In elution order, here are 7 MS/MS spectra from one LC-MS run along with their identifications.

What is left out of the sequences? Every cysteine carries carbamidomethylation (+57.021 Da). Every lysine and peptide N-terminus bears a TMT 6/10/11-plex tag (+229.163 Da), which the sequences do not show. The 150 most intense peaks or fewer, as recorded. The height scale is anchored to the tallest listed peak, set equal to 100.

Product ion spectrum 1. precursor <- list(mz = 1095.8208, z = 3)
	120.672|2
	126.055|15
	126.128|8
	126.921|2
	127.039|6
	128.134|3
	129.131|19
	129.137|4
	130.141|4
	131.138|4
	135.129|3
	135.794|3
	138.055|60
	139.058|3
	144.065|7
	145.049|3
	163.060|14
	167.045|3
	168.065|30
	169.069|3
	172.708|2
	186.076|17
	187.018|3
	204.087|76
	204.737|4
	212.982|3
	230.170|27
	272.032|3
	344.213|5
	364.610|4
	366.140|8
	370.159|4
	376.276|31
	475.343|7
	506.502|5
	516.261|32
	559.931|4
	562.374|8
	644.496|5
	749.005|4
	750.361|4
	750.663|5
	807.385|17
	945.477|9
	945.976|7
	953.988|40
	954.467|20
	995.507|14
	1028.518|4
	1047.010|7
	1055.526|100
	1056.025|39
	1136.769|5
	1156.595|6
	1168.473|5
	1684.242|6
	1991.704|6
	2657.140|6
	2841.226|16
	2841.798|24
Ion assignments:
m/z 1055.526: Y1 2+
m/z 204.087: HexNAc
m/z 138.055: HexNAc fragment
m/z 953.988: Y0 2+
m/z 1056.025: Y1 2+ isotope
m/z 516.261: b3
m/z 376.276: y1
m/z 168.065: HexNAc-2H2O
m/z 230.170: whole tag
m/z 129.131: reporter ion
m/z 186.076: HexNAc-H2O
m/z 807.385: b6
m/z 126.128: reporter ion
m/z 562.374: y3
m/z 366.140: HexHexNAc
m/z 144.065: HexNAc fragment
m/z 475.343: y2
m/z 344.213: b1
m/z 750.361: b5
m/z 129.137: reporter ion
m/z 130.141: reporter ion
m/z 131.138: reporter ion
m/z 169.069: HexNAc-2H2O isotope
m/z 139.058: HexNAc fragment isotope
m/z 128.134: reporter ion
Rank 1: NGDAYGFYN[Glycan:HexNAc2Hex6]NSVK (0.90)
Modifications: an N-glycan of composition HexNAc2Hex6 on N9; Taxon: Homo sapiens

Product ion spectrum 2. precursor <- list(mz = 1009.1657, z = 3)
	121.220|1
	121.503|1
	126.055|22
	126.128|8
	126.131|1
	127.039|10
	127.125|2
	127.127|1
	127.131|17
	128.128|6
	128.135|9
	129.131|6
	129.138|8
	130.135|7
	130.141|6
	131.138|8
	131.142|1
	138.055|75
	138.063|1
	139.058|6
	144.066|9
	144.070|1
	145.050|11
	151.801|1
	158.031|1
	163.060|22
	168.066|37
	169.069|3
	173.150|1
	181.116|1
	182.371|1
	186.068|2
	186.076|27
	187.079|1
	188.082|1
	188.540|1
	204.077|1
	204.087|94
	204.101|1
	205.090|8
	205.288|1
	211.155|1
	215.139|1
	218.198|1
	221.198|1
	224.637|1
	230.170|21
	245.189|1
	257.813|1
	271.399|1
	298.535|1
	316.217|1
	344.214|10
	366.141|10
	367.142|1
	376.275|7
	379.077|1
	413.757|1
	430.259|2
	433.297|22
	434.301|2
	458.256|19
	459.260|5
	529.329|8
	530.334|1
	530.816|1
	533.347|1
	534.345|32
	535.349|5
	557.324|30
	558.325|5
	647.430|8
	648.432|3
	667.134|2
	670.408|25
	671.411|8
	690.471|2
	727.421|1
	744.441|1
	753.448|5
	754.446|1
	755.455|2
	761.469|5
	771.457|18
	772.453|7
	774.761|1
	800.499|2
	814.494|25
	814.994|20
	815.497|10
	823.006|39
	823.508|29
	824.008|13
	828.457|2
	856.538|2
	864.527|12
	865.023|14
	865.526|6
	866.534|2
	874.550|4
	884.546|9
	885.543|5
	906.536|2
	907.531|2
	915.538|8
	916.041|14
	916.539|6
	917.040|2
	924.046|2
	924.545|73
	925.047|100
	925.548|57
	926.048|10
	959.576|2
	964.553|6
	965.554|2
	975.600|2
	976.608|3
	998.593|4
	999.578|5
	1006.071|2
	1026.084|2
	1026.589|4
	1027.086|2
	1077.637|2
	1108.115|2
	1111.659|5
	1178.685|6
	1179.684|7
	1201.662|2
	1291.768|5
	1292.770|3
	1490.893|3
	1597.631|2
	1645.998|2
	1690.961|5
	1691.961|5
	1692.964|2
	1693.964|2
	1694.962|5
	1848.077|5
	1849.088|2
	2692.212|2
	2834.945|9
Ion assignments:
m/z 925.047: Y1 2+ isotope
m/z 204.087: HexNAc
m/z 138.055: HexNAc fragment
m/z 924.545: Y1 2+
m/z 925.548: Y1 2+ 2nd isotope
m/z 823.006: Y0 2+
m/z 168.066: HexNAc-2H2O
m/z 534.345: y3
m/z 557.324: b3
m/z 823.508: Y0 2+ isotope
m/z 186.076: HexNAc-H2O
m/z 670.408: b4
m/z 433.297: y2
m/z 230.170: whole tag
m/z 458.256: b2
m/z 771.457: b5
m/z 127.131: reporter ion
m/z 824.008: Y0 2+ 2nd isotope
m/z 344.214: b1
m/z 926.048: Y1 2+ 3rd isotope
m/z 366.141: HexHexNAc
m/z 884.546: b6
m/z 128.135: reporter ion
m/z 144.066: HexNAc fragment
m/z 205.090: HexNAc isotope
m/z 671.411: b4 isotope
m/z 529.329: a3
m/z 126.128: reporter ion
m/z 647.430: y4
m/z 129.138: reporter ion
m/z 131.138: reporter ion
m/z 130.135: reporter ion
m/z 376.275: y1
m/z 130.141: reporter ion
m/z 129.131: reporter ion
m/z 139.058: HexNAc fragment isotope
m/z 128.128: reporter ion
m/z 535.349: y3 isotope
m/z 753.448: b5-H2O
m/z 459.260: b2 isotope
m/z 761.469: y5
m/z 558.325: b3 isotope
m/z 1111.659: b8
m/z 1848.077: Y1
m/z 885.543: b6 isotope
m/z 1026.589: Y2 2+ isotope
m/z 874.550: y6
m/z 998.593: b7
m/z 976.608: y7 isotope
m/z 169.069: HexNAc-2H2O isotope
m/z 648.432: y4 isotope
m/z 434.301: y2 isotope
m/z 975.600: y7
m/z 1026.084: Y2 2+
m/z 856.538: y6-H2O
m/z 1849.088: Y1 isotope
m/z 1027.086: Y2 2+ 2nd isotope
m/z 430.259: a2
m/z 127.125: reporter ion
m/z 755.455: b5-H2O 2nd isotope
m/z 367.142: HexHexNAc isotope
m/z 744.441: y5-NH3
m/z 754.446: b5-H2O isotope
m/z 530.334: a3 isotope
m/z 316.217: a1
m/z 187.079: HexNAc-H2O isotope
m/z 215.139: internal-IT
m/z 127.127: reporter ion
m/z 131.142: reporter ion
m/z 126.131: reporter ion
Rank 1: NNVITLN[Glycan:HexNAc2Hex6]ITGK via the M+2 peak (0.90)
Modifications: an N-glycan of composition HexNAc2Hex6 on N7; Taxon: Homo sapiens

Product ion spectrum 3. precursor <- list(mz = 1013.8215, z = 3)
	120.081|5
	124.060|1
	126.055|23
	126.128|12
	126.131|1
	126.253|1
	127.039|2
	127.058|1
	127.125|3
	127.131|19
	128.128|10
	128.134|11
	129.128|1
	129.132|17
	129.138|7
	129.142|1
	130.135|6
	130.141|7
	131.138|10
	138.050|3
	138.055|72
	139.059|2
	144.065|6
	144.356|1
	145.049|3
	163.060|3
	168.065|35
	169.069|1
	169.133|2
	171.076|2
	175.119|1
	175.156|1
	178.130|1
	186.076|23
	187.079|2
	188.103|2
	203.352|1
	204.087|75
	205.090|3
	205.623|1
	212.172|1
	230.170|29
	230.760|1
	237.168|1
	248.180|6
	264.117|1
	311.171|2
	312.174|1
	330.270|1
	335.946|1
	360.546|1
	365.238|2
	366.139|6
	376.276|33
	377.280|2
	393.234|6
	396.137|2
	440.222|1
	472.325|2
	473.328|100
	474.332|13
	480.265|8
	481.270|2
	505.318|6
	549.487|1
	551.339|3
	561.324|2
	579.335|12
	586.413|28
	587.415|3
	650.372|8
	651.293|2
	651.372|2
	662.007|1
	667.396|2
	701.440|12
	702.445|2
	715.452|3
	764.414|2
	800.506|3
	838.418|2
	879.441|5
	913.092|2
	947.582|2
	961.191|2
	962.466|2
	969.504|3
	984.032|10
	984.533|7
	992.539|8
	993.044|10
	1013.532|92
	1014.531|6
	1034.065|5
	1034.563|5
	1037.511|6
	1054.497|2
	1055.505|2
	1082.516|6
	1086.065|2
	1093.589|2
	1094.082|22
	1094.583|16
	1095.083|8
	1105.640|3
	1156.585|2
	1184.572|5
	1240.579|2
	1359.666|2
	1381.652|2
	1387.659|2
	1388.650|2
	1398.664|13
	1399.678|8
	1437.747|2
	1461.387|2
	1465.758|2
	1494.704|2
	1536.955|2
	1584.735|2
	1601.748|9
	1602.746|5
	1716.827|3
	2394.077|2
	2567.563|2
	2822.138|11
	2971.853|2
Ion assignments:
m/z 473.328: y2
m/z 204.087: HexNAc
m/z 138.055: HexNAc fragment
m/z 168.065: HexNAc-2H2O
m/z 376.276: y1
m/z 230.170: whole tag
m/z 586.413: y3
m/z 186.076: HexNAc-H2O
m/z 1094.082: Y1 2+
m/z 127.131: reporter ion
m/z 129.132: reporter ion
m/z 1094.583: Y1 2+ isotope
m/z 1398.664: b11
m/z 474.332: y2 isotope
m/z 126.128: reporter ion
m/z 701.440: y4
m/z 579.335: b3
m/z 128.134: reporter ion
m/z 131.138: reporter ion
m/z 993.044: Y0 2+ isotope
m/z 128.128: reporter ion
m/z 1399.678: b11 isotope
m/z 650.372: b4
m/z 992.539: Y0 2+
m/z 1095.083: Y1 2+ 2nd isotope
m/z 480.265: b2
m/z 130.141: reporter ion
m/z 129.138: reporter ion
m/z 366.139: HexHexNAc
m/z 130.135: reporter ion
m/z 393.234: b1
m/z 144.065: HexNAc fragment
m/z 1037.511: b8
m/z 120.081: imm. F
m/z 1184.572: b9
m/z 879.441: b6
m/z 587.415: y3 isotope
m/z 205.090: HexNAc isotope
m/z 127.125: reporter ion
m/z 1105.640: y8
m/z 551.339: a3
m/z 800.506: y5
m/z 1381.652: b11-NH3
m/z 764.414: b5
m/z 702.445: y4 isotope
m/z 365.238: a1
m/z 1156.585: a9
m/z 139.059: HexNAc fragment isotope
m/z 561.324: b3-H2O
m/z 651.372: b4 isotope
m/z 377.280: y1 isotope
m/z 481.270: b2 isotope
m/z 947.582: y6
m/z 187.079: HexNAc-H2O isotope
m/z 237.168: y2 2+
m/z 169.069: HexNAc-2H2O isotope
m/z 129.128: reporter ion
m/z 126.131: reporter ion
m/z 129.142: reporter ion
Rank 1: YSVAN[Glycan:HexNAc2Hex4]DTGFVDIPK via the M+1 peak (0.90)
Modifications: an N-glycan of composition HexNAc2Hex4 on N5; Taxon: Homo sapiens

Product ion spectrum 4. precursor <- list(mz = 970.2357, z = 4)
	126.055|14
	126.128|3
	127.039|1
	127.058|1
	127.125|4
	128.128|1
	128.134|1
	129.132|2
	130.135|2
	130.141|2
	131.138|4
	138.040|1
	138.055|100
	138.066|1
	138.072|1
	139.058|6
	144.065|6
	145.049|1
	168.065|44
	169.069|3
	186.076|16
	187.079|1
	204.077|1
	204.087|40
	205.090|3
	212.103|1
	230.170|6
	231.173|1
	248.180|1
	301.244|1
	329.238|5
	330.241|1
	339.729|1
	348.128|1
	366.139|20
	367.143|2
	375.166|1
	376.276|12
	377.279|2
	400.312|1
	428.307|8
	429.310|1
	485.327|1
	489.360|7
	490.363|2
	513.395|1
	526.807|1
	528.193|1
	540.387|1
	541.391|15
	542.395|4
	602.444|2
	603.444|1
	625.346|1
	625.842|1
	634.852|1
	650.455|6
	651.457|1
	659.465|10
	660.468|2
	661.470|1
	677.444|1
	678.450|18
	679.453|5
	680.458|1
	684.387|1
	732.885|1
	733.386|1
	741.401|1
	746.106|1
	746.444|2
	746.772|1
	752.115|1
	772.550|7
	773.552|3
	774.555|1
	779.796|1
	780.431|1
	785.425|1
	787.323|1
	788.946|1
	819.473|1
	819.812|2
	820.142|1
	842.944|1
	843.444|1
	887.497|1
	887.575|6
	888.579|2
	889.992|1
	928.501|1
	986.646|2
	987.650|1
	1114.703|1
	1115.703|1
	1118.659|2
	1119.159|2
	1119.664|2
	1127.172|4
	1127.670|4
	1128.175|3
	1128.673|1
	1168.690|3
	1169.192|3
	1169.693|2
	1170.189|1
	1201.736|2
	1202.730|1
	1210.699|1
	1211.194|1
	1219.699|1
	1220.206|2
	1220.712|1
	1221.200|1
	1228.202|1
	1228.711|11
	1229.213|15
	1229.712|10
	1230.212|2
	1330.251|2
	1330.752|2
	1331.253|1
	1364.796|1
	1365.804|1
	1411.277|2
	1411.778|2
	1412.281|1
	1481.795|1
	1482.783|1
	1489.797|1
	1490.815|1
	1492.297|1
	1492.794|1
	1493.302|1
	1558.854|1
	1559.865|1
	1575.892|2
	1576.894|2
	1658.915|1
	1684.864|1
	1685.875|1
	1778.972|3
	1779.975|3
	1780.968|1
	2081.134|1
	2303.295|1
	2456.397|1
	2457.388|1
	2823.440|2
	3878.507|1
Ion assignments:
m/z 138.055: HexNAc fragment
m/z 168.065: HexNAc-2H2O
m/z 204.087: HexNAc
m/z 366.139: HexHexNAc
m/z 678.450: b4
m/z 186.076: HexNAc-H2O
m/z 1229.213: Y1 2+ isotope
m/z 541.391: b3
m/z 376.276: y1
m/z 1228.711: Y1 2+
m/z 659.465: y4
m/z 1229.712: Y1 2+ 2nd isotope
m/z 428.307: b2
m/z 772.550: y5
m/z 489.360: y2
m/z 139.058: HexNAc fragment isotope
m/z 144.065: HexNAc fragment
m/z 887.575: y6
m/z 650.455: a4
m/z 230.170: whole tag
m/z 679.453: b4 isotope
m/z 329.238: b1
m/z 1127.670: Y0 2+ isotope
m/z 127.125: reporter ion
m/z 542.395: b3 isotope
m/z 1127.172: Y0 2+
m/z 131.138: reporter ion
m/z 126.128: reporter ion
m/z 1128.175: Y0 2+ 2nd isotope
m/z 169.069: HexNAc-2H2O isotope
m/z 773.552: y5 isotope
m/z 205.090: HexNAc isotope
m/z 367.143: HexHexNAc isotope
m/z 1330.752: Y2 2+ isotope
m/z 660.468: y4 isotope
m/z 602.444: y3
m/z 1575.892: y12
m/z 1230.212: Y1 2+ 3rd isotope
m/z 1330.251: Y2 2+
m/z 888.579: y6 isotope
m/z 1411.778: Y3 2+ isotope
m/z 986.646: y7
m/z 1201.736: y9
m/z 1411.277: Y3 2+
m/z 490.363: y2 isotope
m/z 377.279: y1 isotope
m/z 1576.894: y12 isotope
m/z 130.141: reporter ion
m/z 130.135: reporter ion
m/z 129.132: reporter ion
m/z 651.457: a4 isotope
m/z 1331.253: Y2 2+ 2nd isotope
m/z 1412.281: Y3 2+ 2nd isotope
m/z 301.244: a1
m/z 429.310: b2 isotope
m/z 987.650: y7 isotope
m/z 1202.730: y9 isotope
m/z 1364.796: y10
m/z 128.128: reporter ion
m/z 513.395: a3
m/z 1128.673: Y0 2+ 3rd isotope
m/z 741.401: b11 2+
m/z 1558.854: y12-NH3
m/z 187.079: HexNAc-H2O isotope
m/z 1559.865: y12-NH3 isotope
m/z 1365.804: y10 isotope
m/z 375.166: internal-PNY
m/z 680.458: b4 2nd isotope
m/z 231.173: whole tag isotope
m/z 330.241: b1 isotope
m/z 774.555: y5 2nd isotope
m/z 128.134: reporter ion
m/z 661.470: y4 2nd isotope
m/z 603.444: y3 isotope
m/z 212.103: internal-PN
Rank 1: VVLHPN[Glycan:HexNAc4Hex5]YSQVDIGLIK via the M+2 peak (0.90)
Modifications: an N-glycan of composition HexNAc4Hex5 on N6; Taxon: Homo sapiens

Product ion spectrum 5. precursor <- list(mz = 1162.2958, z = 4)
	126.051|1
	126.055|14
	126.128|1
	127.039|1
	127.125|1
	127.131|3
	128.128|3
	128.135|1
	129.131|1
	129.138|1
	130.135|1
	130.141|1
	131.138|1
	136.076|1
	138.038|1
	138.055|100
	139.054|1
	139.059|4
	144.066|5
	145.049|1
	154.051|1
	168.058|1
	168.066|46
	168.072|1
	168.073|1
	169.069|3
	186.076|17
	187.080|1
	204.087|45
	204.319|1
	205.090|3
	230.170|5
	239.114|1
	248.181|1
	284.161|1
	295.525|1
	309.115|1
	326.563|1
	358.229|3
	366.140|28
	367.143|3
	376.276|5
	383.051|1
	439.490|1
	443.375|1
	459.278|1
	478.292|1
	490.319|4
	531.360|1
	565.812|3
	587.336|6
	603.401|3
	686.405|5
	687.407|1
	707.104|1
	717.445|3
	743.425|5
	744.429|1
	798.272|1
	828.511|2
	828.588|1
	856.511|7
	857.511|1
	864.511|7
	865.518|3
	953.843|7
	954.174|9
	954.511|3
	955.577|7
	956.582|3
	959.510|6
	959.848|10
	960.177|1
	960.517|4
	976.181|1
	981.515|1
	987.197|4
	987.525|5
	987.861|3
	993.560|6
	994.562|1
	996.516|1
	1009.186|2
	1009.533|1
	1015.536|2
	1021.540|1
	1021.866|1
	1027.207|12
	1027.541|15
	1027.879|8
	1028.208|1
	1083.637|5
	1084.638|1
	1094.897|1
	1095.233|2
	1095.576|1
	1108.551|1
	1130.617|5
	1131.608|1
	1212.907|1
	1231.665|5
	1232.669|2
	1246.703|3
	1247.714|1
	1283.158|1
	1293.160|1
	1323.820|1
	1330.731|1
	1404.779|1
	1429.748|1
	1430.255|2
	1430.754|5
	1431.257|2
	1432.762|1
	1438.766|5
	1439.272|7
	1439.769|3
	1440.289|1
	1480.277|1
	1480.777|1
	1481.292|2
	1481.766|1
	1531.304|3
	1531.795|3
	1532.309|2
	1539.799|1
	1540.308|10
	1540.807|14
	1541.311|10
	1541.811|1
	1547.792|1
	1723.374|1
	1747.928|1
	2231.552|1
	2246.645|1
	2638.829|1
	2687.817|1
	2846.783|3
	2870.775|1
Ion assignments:
m/z 138.055: HexNAc fragment
m/z 168.066: HexNAc-2H2O
m/z 204.087: HexNAc
m/z 366.140: HexHexNAc
m/z 186.076: HexNAc-H2O
m/z 1027.541: Y1 3+ isotope
m/z 1540.807: Y1 2+ isotope
m/z 1027.207: Y1 3+
m/z 959.848: Y0 3+ isotope
m/z 1540.308: Y1 2+
m/z 1541.311: Y1 2+ 2nd isotope
m/z 1027.879: Y1 3+ 2nd isotope
m/z 864.511: y5
m/z 955.577: b7
m/z 1439.272: Y0 2+ isotope
m/z 856.511: b6
m/z 959.510: Y0 3+
m/z 993.560: y6
m/z 587.336: b3
m/z 230.170: whole tag
m/z 686.405: b4
m/z 1438.766: Y0 2+
m/z 144.066: HexNAc fragment
m/z 1231.665: y8
m/z 1083.637: b8
m/z 376.276: y1
m/z 743.425: b5
m/z 1130.617: y7
m/z 139.059: HexNAc fragment isotope
m/z 490.319: y2
m/z 960.517: Y0 3+ 3rd isotope
m/z 1246.703: b9
m/z 358.229: b1
m/z 367.143: HexHexNAc isotope
m/z 205.090: HexNAc isotope
m/z 169.069: HexNAc-2H2O isotope
m/z 956.582: b7 isotope
m/z 717.445: y4
m/z 565.812: y7 2+
m/z 865.518: y5 isotope
m/z 1439.769: Y0 2+ 2nd isotope
m/z 128.128: reporter ion
m/z 603.401: y3
m/z 127.131: reporter ion
m/z 1095.233: Y2 3+ isotope
m/z 1232.669: y8 isotope
m/z 828.511: a6
m/z 1432.762: b11
m/z 994.562: y6 isotope
m/z 1541.811: Y1 2+ 3rd isotope
m/z 960.177: Y0 3+ 2nd isotope
m/z 1084.638: b8 isotope
m/z 131.138: reporter ion
m/z 1094.897: Y2 3+
m/z 1028.208: Y1 3+ 3rd isotope
m/z 857.511: b6 isotope
m/z 1247.714: b9 isotope
m/z 129.138: reporter ion
m/z 687.407: b4 isotope
m/z 1095.576: Y2 3+ 2nd isotope
m/z 128.135: reporter ion
m/z 130.141: reporter ion
m/z 239.114: internal-TH
m/z 187.080: HexNAc-H2O isotope
m/z 129.131: reporter ion
m/z 744.429: b5 isotope
m/z 126.128: reporter ion
m/z 130.135: reporter ion
m/z 127.125: reporter ion
Rank 1: QTQVGIVQYGENVTHEFNLNK plus an N-glycan near 1769 Da; its composition is open, taking the precursor as the M+1 isotope peak (0.90)

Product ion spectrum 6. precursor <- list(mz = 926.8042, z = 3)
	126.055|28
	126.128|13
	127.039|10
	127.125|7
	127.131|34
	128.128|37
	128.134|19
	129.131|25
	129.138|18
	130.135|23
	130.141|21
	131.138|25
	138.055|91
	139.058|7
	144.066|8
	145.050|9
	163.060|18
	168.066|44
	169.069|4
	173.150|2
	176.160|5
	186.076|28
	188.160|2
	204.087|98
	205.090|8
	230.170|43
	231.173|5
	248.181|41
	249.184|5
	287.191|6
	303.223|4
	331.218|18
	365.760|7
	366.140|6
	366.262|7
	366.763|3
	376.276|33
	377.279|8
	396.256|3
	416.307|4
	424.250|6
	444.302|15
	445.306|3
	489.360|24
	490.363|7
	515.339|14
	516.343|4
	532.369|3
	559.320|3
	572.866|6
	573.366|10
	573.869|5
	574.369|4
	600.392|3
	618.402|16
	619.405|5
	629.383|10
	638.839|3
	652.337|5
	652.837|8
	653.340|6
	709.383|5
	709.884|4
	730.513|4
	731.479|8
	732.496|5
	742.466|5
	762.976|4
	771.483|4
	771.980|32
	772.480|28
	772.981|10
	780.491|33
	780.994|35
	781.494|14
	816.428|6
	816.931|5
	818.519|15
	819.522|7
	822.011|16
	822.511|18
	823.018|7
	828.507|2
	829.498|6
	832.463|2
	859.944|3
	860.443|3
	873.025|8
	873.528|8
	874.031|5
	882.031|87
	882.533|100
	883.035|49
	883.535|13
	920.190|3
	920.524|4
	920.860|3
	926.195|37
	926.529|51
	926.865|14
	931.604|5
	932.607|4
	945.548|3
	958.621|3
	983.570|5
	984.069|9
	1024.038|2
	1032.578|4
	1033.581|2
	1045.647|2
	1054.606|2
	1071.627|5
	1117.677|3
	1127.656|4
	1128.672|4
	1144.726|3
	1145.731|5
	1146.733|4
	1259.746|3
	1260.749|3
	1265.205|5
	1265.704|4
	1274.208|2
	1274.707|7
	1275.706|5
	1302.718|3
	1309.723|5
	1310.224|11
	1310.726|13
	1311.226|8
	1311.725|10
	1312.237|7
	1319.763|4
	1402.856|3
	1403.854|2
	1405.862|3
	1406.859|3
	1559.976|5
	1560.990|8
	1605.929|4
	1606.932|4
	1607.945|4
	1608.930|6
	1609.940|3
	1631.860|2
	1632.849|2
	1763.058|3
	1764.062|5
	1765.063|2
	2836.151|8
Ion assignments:
m/z 882.533: Y1 2+ isotope
m/z 204.087: HexNAc
m/z 138.055: HexNAc fragment
m/z 882.031: Y1 2+
m/z 883.035: Y1 2+ 2nd isotope
m/z 168.066: HexNAc-2H2O
m/z 230.170: whole tag
m/z 128.128: reporter ion
m/z 780.994: Y0 2+ isotope
m/z 127.131: reporter ion
m/z 376.276: y1
m/z 780.491: Y0 2+
m/z 186.076: HexNAc-H2O
m/z 129.131: reporter ion
m/z 131.138: reporter ion
m/z 489.360: y2
m/z 130.135: reporter ion
m/z 130.141: reporter ion
m/z 128.134: reporter ion
m/z 129.138: reporter ion
m/z 331.218: b1
m/z 618.402: y3
m/z 444.302: b2
m/z 818.519: y5
m/z 515.339: b3
m/z 781.494: Y0 2+ 2nd isotope
m/z 883.535: Y1 2+ 3rd isotope
m/z 126.128: reporter ion
m/z 629.383: b4
m/z 984.069: Y2 2+ isotope
m/z 377.279: y1 isotope
m/z 1560.990: Y0 isotope
m/z 205.090: HexNAc isotope
m/z 144.066: HexNAc fragment
m/z 139.058: HexNAc fragment isotope
m/z 819.522: y5 isotope
m/z 490.363: y2 isotope
m/z 127.125: reporter ion
m/z 366.140: HexHexNAc
m/z 829.498: b6
m/z 742.466: b5
m/z 619.405: y3 isotope
m/z 231.173: whole tag isotope
m/z 931.604: y6
m/z 983.570: Y2 2+
m/z 1559.976: Y0
m/z 1071.627: b8
m/z 1764.062: Y1 isotope
m/z 932.607: y6 isotope
m/z 516.343: b3 isotope
m/z 169.069: HexNAc-2H2O isotope
m/z 416.307: a2
m/z 303.223: a1
m/z 1763.058: Y1
m/z 600.392: y3-H2O
m/z 445.306: b2 isotope
m/z 1054.606: b8-NH3
m/z 1765.063: Y1 2nd isotope
m/z 1045.647: y7
Rank 1: TLAN[Glycan:HexNAc2Hex5]LSLELK via the M+2 peak (0.90)
Modifications: an N-glycan of composition HexNAc2Hex5 on N4; Taxon: Homo sapiens

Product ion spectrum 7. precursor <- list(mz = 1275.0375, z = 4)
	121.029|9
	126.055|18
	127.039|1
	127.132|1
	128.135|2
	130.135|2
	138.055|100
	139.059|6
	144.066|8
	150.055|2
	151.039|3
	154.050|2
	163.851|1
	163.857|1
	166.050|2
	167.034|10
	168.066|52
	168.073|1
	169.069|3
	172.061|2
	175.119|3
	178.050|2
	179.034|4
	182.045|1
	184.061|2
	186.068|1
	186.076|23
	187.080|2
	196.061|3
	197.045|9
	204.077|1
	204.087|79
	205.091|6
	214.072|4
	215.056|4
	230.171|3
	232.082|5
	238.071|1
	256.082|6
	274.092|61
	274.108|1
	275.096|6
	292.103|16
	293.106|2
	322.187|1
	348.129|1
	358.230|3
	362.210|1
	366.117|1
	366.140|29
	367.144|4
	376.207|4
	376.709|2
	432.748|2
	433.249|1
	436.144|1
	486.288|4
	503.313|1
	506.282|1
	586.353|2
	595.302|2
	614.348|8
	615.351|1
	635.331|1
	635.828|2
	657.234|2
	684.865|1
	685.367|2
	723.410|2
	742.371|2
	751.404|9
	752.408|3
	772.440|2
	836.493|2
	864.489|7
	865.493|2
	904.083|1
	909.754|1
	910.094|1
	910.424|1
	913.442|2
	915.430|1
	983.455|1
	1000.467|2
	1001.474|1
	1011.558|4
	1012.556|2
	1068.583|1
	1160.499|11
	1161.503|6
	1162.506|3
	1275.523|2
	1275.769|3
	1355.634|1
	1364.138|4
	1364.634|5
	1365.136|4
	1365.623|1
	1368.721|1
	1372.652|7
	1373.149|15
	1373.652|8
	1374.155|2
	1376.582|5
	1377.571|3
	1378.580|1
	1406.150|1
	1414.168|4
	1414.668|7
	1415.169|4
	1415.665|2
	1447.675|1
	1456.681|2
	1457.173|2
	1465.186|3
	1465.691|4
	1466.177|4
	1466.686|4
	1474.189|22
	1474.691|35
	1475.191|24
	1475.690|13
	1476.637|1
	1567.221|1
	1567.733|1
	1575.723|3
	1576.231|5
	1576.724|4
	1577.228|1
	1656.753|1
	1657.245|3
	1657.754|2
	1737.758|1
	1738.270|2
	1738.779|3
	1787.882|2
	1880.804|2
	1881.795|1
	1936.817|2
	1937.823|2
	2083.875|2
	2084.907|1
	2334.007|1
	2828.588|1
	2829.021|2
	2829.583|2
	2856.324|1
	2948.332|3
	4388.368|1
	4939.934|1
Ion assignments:
m/z 138.055: HexNAc fragment
m/z 204.087: HexNAc
m/z 168.066: HexNAc-2H2O
m/z 1474.691: Y1 2+ isotope
m/z 366.140: HexHexNAc
m/z 1475.191: Y1 2+ 2nd isotope
m/z 186.076: HexNAc-H2O
m/z 1474.189: Y1 2+
m/z 1373.149: Y0 2+ isotope
m/z 1475.690: Y1 2+ 3rd isotope
m/z 1160.499: y9
m/z 751.404: b4
m/z 1373.652: Y0 2+ 2nd isotope
m/z 144.066: HexNAc fragment
m/z 614.348: b3
m/z 864.489: b5
m/z 1372.652: Y0 2+
m/z 1161.503: y9 isotope
m/z 205.091: HexNAc isotope
m/z 139.059: HexNAc fragment isotope
m/z 1376.582: y11
m/z 1576.231: Y2 2+ isotope
m/z 1011.558: b6
m/z 376.207: b4 2+
m/z 1576.724: Y2 2+ 2nd isotope
m/z 367.144: HexHexNAc isotope
m/z 486.288: b2
m/z 169.069: HexNAc-2H2O isotope
m/z 1162.506: y9 2nd isotope
m/z 175.119: y1
m/z 358.230: b1
m/z 1575.723: Y2 2+
m/z 230.171: whole tag
m/z 1657.245: Y3 2+ isotope
m/z 752.408: b4 isotope
m/z 1012.556: b6 isotope
m/z 128.135: reporter ion
m/z 432.748: b5 2+
m/z 1374.155: Y0 2+ 3rd isotope
m/z 187.080: HexNAc-H2O isotope
m/z 723.410: a4
m/z 865.493: b5 isotope
m/z 1000.467: y8
m/z 742.371: y5
m/z 586.353: a3
m/z 376.709: b4 2+ isotope
m/z 1657.754: Y3 2+ 2nd isotope
m/z 130.135: reporter ion
m/z 836.493: a5
m/z 595.302: y4
m/z 1880.804: y16
m/z 913.442: y7
m/z 1656.753: Y3 2+
m/z 1068.583: b7
m/z 615.351: b3 isotope
m/z 127.132: reporter ion
m/z 1881.795: y16 isotope
m/z 1577.228: Y2 2+ 3rd isotope
m/z 433.249: b5 2+ isotope
m/z 1001.474: y8 isotope
Rank 1: QQQHLFGSNVTDCSGNFCLFR, glycosylated (about 2353 Da of glycan, composition uncertain) (0.90)

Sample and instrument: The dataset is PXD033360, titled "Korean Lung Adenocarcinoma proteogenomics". The sample derives from Homo sapiens. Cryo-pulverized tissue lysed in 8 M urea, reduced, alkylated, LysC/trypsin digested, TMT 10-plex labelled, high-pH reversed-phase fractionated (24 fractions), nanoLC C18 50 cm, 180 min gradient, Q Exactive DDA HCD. The sample: material: lung tissue; clinical group: never-smoker lung adenocarcinoma without EGFR or ALK alteration; extract: tryptic peptides, high-pH reversed-phase fraction, global proteome; fraction: 12. The proteins had been digested by trypsin. Data were collected with HCD fragmentation on Q Exactive.